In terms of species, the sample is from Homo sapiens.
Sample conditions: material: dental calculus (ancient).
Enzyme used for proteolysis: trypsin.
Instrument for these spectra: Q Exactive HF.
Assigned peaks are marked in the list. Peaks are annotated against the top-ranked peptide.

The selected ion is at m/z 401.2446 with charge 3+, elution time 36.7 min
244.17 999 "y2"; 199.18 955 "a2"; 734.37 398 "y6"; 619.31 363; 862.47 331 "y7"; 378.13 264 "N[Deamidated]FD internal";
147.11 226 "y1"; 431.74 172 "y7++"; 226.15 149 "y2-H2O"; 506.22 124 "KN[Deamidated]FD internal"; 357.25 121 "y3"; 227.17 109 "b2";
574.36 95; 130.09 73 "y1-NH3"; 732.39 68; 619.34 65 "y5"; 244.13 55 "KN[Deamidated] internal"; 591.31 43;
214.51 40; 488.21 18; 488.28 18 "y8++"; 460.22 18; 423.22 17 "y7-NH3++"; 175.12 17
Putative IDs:
1. IIIKN[Deamidated]FDIPK [99%]
Modifications: deamidation on N5 | Formula: C58H96N12O15 | From protein: Prolactin-inducible protein (PIP, P12273) | Residues the ladder does not order: F6-D7